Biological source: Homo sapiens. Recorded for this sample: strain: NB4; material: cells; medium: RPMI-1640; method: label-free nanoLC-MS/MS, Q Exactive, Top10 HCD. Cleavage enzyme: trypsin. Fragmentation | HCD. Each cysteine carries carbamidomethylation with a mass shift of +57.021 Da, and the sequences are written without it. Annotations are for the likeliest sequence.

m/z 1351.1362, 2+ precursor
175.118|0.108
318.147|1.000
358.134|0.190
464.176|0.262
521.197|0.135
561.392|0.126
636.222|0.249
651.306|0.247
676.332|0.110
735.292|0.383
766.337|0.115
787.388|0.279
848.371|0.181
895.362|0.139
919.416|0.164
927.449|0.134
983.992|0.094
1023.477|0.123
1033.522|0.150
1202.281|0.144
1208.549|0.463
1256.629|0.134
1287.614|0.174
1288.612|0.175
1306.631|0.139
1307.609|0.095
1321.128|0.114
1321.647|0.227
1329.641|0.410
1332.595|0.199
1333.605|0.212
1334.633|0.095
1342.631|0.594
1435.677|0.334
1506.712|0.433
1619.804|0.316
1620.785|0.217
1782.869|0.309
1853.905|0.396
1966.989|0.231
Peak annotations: 175.118 is y1 +R | 651.306 is y5 | 766.337 is y6 +D | 895.362 is y7 +E | 1023.477 is y8 +K | 1208.549 is y10 +GQ | 1321.647 is y11 +I | 1435.677 is y12 +N | 1506.712 is y13 +A | 1619.804 is y14 +L | 1782.869 is y15 +Y | 1853.905 is y16 +A | 927.449 is y16²⁺ | 1966.989 is y17 +I | 983.992 is y17²⁺ | 1033.522 is y18²⁺ +V | 358.134 is b3 +(+43.01)-EQG | 521.197 is b4 +Y | 636.222 is b5 +D | 735.292 is b6 +V | 848.371 is b7 +I | 919.416 is b8 +A | 1342.631 is p-NH3²⁺ | 464.176 is internal-QGYD
ID: (+43.01)-EQGYDVIAYLANIGQKEDFEEAR (0.99)
Molecular formula: C118H177N31O42 | Calculated monoisotopic mass: 2700.2667 Da | Protein: Argininosuccinate synthase (ASS1, P00966) | Residues: 26-48 | Protein's organism: Homo sapiens | Order taken from the database: E1-G3, G14-Q15, F19-A22